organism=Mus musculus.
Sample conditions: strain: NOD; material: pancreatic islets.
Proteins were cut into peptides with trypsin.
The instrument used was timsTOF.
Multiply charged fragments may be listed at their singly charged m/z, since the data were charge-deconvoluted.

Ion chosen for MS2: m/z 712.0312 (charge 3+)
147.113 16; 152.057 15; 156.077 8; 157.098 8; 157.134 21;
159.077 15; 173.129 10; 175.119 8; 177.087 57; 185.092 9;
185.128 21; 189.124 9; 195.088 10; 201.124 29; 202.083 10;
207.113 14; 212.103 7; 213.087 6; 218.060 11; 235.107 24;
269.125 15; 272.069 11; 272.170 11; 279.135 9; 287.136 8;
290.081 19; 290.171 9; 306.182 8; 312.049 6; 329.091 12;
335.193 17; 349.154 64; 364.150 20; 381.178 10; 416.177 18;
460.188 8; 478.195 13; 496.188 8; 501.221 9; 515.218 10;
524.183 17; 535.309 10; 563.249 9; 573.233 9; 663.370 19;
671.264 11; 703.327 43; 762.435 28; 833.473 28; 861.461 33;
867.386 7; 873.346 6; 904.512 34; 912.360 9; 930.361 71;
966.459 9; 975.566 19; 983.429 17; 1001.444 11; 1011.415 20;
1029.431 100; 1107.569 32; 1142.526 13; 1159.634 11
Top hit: TGQEYKPGNPSAAAVQTVSTK
Confidence: near certain, 99%
Not ruled out: none in contention
Modifications: none | Molecular formula: C91H148N26O33 | Theoretical neutral mass: 2133.0702 Da | Backbone bonds with an ion: 11 of 20 | Species: Mus musculus | Neutral mass: 2133.072 Da | Order taken from the database: T1-G2, Y5-N9, P10-A12, T17-V18, S19-T20
Peak identities: 147.113 = y1; 159.077 = b2; 269.125 = b3-18; 287.136 = b3; 335.193 = y3; 416.177 = b4; 478.195 = GQEY internal; 535.309 = y5; 663.370 = y6; 762.435 = y7; 833.473 = y8; 904.512 = y9; 1159.634 = y12